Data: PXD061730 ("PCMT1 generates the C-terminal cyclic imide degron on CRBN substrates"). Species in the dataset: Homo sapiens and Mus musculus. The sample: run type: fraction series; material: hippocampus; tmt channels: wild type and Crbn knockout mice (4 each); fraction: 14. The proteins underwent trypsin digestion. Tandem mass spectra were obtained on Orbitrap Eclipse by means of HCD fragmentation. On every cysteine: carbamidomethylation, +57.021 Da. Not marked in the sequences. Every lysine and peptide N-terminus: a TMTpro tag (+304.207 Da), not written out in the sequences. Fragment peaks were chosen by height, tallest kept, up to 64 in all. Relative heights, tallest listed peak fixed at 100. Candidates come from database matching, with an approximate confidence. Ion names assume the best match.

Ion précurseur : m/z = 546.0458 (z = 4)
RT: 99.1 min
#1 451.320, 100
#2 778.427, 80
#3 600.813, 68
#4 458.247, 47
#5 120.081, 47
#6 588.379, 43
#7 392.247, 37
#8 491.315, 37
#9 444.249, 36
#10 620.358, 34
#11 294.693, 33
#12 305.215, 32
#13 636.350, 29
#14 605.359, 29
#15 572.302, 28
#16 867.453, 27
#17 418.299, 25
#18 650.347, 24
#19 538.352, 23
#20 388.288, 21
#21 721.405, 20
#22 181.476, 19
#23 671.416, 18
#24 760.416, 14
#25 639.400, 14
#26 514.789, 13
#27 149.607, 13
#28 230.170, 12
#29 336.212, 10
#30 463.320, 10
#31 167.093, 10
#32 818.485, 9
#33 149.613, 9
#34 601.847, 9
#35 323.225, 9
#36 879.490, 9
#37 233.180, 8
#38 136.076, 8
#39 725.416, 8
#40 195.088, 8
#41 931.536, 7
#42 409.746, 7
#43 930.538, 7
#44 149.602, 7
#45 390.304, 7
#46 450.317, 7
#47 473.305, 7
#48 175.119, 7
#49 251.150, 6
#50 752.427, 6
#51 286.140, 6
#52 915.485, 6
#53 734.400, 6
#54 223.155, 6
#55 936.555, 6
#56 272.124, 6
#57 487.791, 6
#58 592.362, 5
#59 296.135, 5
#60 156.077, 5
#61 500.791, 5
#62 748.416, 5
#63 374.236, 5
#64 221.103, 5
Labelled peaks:
y1: 451.320
b5: 778.427
b9++: 600.813
b6++: 458.247
imm. F: 120.081
y2: 588.379
b1: 392.247
b2: 491.315
b3: 620.358
y2++: 294.693
whole tag: 305.215
b8++: 572.302
b10++: 650.347
b4: 721.405
y3-CH4SO: 671.416
b5-H2O: 760.416
b7++: 514.789
a2: 463.320
GH-CO internal: 167.093
y4-CH4SO: 818.485
GH internal: 195.088
b2-H2O: 473.305
HL internal: 251.150
LDG internal: 286.140
b6: 915.485
HL-CO internal: 223.155
DGV internal: 272.124
a3: 592.362
TGH internal: 296.135
Best candidate: SVETGHLDGVFM[+15.9949]HK (confidence 99%)
Elemental formula: C84[13C]14H155N21[15N]4O28S; Calculated mass: 2180.1545 Da; Cleavages seen: 12 of 13; Measured neutral mass: 2180.154 Da; Stretches of unproven order: F11-M12